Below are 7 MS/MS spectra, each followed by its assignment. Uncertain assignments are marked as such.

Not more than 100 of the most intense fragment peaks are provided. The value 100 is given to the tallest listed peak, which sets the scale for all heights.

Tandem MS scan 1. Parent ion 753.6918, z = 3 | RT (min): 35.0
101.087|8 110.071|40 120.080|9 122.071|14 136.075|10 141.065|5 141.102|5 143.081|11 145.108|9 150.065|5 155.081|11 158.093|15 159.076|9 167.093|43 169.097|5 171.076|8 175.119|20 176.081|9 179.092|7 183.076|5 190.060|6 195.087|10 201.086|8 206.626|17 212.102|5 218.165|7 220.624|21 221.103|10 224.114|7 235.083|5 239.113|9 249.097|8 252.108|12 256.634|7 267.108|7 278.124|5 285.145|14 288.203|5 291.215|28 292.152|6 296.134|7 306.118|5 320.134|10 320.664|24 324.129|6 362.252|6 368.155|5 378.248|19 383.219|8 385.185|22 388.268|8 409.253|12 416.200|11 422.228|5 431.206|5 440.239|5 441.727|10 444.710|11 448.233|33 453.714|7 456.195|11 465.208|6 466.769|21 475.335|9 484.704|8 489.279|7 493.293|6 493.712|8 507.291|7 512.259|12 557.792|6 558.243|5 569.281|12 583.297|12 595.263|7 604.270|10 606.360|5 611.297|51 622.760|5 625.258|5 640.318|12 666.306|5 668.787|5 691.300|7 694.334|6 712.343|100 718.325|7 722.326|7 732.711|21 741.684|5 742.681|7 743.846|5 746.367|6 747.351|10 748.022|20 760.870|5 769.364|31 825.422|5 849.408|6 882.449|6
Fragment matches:
- y1, 175.12
- y2, 288.20
- y3, 448.23
- y4, 611.30
- y5, 712.34
- y6, 849.41
- b2, 440.24
- b2^2, 220.62
- b3, 569.28
- b3^2, 285.15
- b4, 640.32
- b4^2, 320.66
- b5, 769.36
- b5^2, 385.19
- b6, 882.45
- b6^2, 441.73
- y1-NH3, 158.09
- y3-NH3, 431.21
- y5-H2O, 694.33
- y6-H2O^2, 416.20
- b2-H2O, 422.23
- a1, 218.17
- precursor-NH3^3, 748.02
- internal EA-H2O, 183.08
- internal EA, 201.09
- internal HT-H2O, 221.10
- internal NH-CO, 224.11
- internal HT, 239.11
- internal NH, 252.11
- internal H[+57.0215]E-CO, 296.13
- internal H[+57.0215]E-H2O, 306.12
- internal H[+57.0215]E, 324.13
- Imm-H, 110.07
- Imm-Y, 136.08
- cleaved tag, 145.11
Best candidate: [+144.1021]-TH[+57.0215]EAEIVEGENHTYC[+57.0215]IR (favoured, 70%); another sequence or form (outside chance, 30%)

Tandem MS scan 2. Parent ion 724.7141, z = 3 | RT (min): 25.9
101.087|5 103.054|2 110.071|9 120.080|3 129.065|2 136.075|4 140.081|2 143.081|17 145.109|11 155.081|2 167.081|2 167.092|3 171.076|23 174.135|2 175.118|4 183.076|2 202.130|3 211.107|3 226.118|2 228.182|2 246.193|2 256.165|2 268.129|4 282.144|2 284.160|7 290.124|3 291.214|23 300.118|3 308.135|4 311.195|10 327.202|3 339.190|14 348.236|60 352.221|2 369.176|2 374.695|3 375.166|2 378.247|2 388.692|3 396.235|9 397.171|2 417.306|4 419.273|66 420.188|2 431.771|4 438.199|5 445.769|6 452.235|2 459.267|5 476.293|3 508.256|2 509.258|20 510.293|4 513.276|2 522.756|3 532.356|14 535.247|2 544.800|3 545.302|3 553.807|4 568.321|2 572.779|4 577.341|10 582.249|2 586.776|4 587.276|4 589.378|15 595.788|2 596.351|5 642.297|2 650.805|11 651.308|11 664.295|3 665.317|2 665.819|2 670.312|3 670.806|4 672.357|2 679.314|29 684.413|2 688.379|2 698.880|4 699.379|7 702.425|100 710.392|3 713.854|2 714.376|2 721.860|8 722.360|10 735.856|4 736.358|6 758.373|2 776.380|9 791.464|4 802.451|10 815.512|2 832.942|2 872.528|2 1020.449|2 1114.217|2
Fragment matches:
- y1, 291.21
- y2, 348.24
- y3, 419.27
- y4, 532.36
- y5, 589.38
- y6, 702.43
- y7, 815.51
- y8, 872.53
- y13^2, 698.88
- b1, 202.13
- b2, 339.19
- b3, 452.24
- b4, 509.26
- b7, 776.38
- b7^2, 388.69
- b11^2, 586.78
- b12^2, 650.81
- b13^2, 679.31
- b14^2, 735.86
- b7-H2O, 758.37
- b12-NH3^2, 642.30
- b13-H2O^2, 670.31
- b13-NH3^2, 670.81
- a1, 174.14
- a2, 311.20
- internal AG, 129.07
- internal P[+15.9949]G-CO, 143.08
- internal GP, 155.08
- internal P[+15.9949]G, 171.08
- internal PP[+15.9949], 211.11
- internal P[+15.9949]GP, 268.13
- internal GLP[+15.9949], 284.16
- internal P[+15.9949]GE, 300.12
- internal HP[+15.9949]G, 308.14
- internal PP[+15.9949]GE, 397.17
- internal P[+15.9949]GPP[+15.9949]G, 438.20
- internal P[+15.9949]GPP[+15.9949]GP, 535.25
- internal PP[+15.9949]GEQG, 582.25
- Imm-H, 110.07
- cleaved tag, 145.11
- b11^2 M+1, 587.28
- b12^2 M+1, 651.31
- b14^2 M+1, 736.36
Best candidate: [+144.1021]-GHP[+15.9949]GPP[+15.9949]GPP[+15.9949]GEQGLP[+15.9949]GLAGK[+144.1021] (favoured, 65%); another sequence or form (outside chance, 35%)

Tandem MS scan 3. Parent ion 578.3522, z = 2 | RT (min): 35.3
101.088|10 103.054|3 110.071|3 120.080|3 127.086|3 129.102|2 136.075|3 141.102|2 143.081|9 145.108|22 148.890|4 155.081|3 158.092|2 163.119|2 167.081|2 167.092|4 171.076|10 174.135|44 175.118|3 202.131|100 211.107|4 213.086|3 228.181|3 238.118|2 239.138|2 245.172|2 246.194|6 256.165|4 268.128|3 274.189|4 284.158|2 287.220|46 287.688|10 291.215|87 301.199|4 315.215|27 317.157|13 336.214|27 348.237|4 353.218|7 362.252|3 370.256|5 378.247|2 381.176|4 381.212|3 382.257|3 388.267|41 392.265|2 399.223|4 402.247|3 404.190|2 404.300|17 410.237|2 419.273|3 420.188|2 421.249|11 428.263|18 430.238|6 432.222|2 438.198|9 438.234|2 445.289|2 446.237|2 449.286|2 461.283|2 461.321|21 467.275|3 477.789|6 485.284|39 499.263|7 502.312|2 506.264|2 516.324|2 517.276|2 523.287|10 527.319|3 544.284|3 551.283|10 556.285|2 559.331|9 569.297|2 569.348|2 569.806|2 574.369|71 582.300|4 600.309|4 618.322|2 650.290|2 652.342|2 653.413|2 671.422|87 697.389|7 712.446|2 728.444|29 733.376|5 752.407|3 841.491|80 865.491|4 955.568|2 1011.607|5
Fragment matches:
- y1, 291.22
- y2, 388.27
- y3, 445.29
- y6, 712.45
- y7, 841.49
- y7^2, 421.25
- y8^2, 477.79
- b1, 202.13
- b2, 315.22
- b8, 865.49
- y1-NH3, 274.19
- y2-H2O, 370.26
- y3-NH3, 428.26
- a1, 174.14
- a2, 287.22
- precursor-H2O^2, 569.35
- internal PG-CO, 127.09
- internal PG, 155.08
- cleaved tag, 145.11
Best candidate: [+144.1021]-GLQ[+0.9840]GLPGPK[+144.1021] (probable, 95%)

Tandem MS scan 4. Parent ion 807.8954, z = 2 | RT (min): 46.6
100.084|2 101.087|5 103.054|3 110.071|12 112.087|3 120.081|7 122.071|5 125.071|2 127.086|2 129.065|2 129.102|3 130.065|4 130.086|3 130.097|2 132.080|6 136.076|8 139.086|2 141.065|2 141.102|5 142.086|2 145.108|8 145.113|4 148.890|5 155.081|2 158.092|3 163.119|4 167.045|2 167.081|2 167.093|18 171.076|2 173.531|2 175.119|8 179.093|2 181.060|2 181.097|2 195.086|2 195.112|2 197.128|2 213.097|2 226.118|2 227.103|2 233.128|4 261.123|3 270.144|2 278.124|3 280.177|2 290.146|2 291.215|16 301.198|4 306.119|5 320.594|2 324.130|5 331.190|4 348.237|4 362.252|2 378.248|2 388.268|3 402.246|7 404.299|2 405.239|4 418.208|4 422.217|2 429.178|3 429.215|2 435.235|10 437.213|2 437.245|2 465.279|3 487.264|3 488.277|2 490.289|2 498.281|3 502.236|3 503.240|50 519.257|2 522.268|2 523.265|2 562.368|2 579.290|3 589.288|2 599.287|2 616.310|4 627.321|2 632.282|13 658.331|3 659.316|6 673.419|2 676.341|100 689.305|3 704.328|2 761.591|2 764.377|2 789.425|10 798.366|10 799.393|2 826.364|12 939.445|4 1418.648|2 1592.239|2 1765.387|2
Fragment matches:
- y1, 175.12
- y3, 435.24
- y4, 522.27
- y5, 579.29
- y6, 676.34
- y7, 789.43
- b1, 331.19
- b3, 503.24
- b4, 632.28
- b5, 826.36
- b6, 939.45
- y1-NH3, 158.09
- y3-NH3, 418.21
- y6-H2O, 658.33
- y6-NH3, 659.32
- a5, 798.37
- internal PG-CO, 127.09
- internal PG, 155.08
- internal PY-CO, 233.13
- internal PY, 261.12
- internal EH[+57.0215]-H2O, 306.12
- internal EH[+57.0215], 324.13
- internal EH[+57.0215]I, 437.21
- Imm-H, 110.07
- Imm-R-NH3, 112.09
- Imm-Y, 136.08
- cleaved tag, 145.11
Best candidate: [+144.1021]-WGDEH[+57.0215]IPGSPYR (favoured, 70%); another sequence or form (outside chance, 30%)

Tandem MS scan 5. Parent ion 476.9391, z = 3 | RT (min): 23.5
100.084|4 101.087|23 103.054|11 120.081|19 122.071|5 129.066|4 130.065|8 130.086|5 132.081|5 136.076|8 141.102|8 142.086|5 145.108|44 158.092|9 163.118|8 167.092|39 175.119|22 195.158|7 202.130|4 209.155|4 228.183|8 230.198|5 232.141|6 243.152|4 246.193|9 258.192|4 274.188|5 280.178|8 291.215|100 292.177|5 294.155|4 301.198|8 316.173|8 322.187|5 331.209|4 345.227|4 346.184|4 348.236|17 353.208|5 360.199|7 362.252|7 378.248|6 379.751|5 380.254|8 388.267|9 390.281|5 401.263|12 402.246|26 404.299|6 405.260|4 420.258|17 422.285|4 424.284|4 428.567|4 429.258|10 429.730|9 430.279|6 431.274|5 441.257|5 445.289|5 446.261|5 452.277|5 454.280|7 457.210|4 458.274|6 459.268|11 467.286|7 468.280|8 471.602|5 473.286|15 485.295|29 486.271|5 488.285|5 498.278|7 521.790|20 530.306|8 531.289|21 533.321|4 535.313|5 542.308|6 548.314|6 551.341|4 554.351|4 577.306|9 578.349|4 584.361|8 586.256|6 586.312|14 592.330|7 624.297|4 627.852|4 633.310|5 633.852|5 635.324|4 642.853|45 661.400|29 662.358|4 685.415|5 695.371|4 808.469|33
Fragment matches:
- y1, 175.12
- y4, 360.20
- y5, 457.21
- y6, 586.26
- y7^2, 429.73
- y8^2, 486.27
- y9^2, 521.79
- y10^2, 586.31
- b1, 258.19
- b3, 458.27
- b5^2, 422.29
- b7^2, 535.31
- b9^2, 592.33
- b10^2, 627.85
- y1-NH3, 158.09
- y10-H2O^2, 577.31
- a1, 230.20
- a3, 430.28
- cleaved tag, 145.11
Best candidate: [+144.1021]-LEALK[+144.1021]EN[-17.0265]GGAR (uncertain, 40%); another sequence or form (uncertain, 60%)

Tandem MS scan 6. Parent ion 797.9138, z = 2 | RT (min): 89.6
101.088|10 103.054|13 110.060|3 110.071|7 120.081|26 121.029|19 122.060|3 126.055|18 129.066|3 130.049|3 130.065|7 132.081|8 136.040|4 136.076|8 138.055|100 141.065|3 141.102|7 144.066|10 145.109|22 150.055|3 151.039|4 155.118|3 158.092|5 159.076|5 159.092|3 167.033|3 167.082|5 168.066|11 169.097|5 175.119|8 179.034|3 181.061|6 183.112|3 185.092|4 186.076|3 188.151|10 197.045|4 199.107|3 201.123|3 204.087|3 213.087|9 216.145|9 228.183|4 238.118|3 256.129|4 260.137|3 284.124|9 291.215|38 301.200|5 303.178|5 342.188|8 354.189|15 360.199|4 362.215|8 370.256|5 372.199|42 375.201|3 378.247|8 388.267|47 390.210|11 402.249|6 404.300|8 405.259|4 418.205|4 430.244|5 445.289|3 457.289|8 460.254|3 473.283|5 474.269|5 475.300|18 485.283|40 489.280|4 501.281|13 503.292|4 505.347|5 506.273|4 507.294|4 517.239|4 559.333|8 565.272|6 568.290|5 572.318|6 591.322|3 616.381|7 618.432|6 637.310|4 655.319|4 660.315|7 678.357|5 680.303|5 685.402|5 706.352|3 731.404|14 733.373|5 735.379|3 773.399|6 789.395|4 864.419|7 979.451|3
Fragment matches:
- y1, 175.12
- y3, 418.21
- y4, 565.27
- y5, 678.36
- y6, 864.42
- y7, 979.45
- b1, 216.15
- b2, 303.18
- b3, 390.21
- b4, 503.29
- b5, 616.38
- b6, 731.40
- y1-NH3, 158.09
- b3-H2O, 372.20
- b4-H2O, 485.28
- a1, 188.15
- a3, 362.22
- a4, 475.30
- precursor-NH3^2, 789.40
- Imm-F, 120.08
- cleaved tag, 145.11
Best candidate: [+144.1021]-ASSIIDE[+57.0215]LFQDR (favoured, 75%); another sequence or form (outside chance, 25%)

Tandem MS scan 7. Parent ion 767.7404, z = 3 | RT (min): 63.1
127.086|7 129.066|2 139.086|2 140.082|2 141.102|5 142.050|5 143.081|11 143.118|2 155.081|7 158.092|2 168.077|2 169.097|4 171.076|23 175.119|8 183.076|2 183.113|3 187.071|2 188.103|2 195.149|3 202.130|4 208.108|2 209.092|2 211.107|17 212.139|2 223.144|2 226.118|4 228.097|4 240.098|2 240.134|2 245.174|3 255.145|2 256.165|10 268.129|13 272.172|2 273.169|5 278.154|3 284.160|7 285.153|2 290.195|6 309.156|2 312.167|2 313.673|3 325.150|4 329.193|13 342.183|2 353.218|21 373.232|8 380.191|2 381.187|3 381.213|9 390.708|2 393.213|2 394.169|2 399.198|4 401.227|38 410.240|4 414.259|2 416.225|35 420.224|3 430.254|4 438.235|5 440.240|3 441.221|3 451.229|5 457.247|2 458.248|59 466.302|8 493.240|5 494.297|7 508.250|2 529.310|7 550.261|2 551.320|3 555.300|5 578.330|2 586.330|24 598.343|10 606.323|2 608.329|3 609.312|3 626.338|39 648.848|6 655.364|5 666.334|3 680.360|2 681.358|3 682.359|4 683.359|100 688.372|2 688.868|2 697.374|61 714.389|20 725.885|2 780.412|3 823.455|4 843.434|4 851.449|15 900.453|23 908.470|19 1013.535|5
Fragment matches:
- y1, 175.12
- y2, 272.17
- y3, 329.19
- y4, 416.23
- y5, 529.31
- y6, 586.33
- y7, 714.39
- y8, 843.43
- y9, 900.45
- y10, 1013.54
- y13^2, 648.85
- y14^2, 697.37
- y15^2, 725.89
- b1, 202.13
- b2, 273.17
- b3, 401.23
- b4, 458.25
- b5, 555.30
- b6, 626.34
- b7, 683.36
- b8, 780.41
- b9, 851.45
- b10, 908.47
- y1-NH3, 158.09
- y2-NH3, 255.15
- y3-NH3, 312.17
- y4-NH3, 399.20
- y6-NH3^2, 285.15
- y14-H2O^2, 688.37
- y14-NH3^2, 688.87
- b4-H2O, 440.24
- b4-NH3, 441.22
- b6-H2O, 608.33
- b6-NH3, 609.31
- b7-NH3, 666.33
- a2, 245.17
- a3, 373.23
- a4, 430.25
- a6, 598.34
- a7, 655.36
- a9, 823.46
- internal GP-CO, 127.09
- internal AG, 129.07
- internal PA-CO, 141.10
- internal P[+15.9949]G-CO, 143.08
- internal GP, 155.08
- internal PA, 169.10
- internal P[+15.9949]G, 171.08
- internal PP[+15.9949]-CO, 183.11
- internal GE, 187.07
- internal PP[+15.9949], 211.11
- internal GPA, 226.12
- internal GPP[+15.9949], 268.13
- internal P[+15.9949]GL, 284.16
- internal GPP[+15.9949]G, 325.15
- internal PP[+15.9949]GL, 381.21
- internal PAGPAG, 451.23
- internal PAGPP[+15.9949]G, 493.24
- internal PP[+15.9949]GLI, 494.30
- internal PP[+15.9949]GLIG, 551.32
Best candidate: [+144.1021]-GAQGPAGPAGPP[+15.9949]GLIGEQGISGPR (favoured, 70%); another sequence or form (outside chance, 30%)

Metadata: The material is from Homo sapiens. The sample: material: brain vessel tissue; groups in itraq mix: control and three intracranial aneurysm subgroups (pooled). Protease for the digest: trypsin. Mass spectrometer LTQ Orbitrap, fragmentation HCD.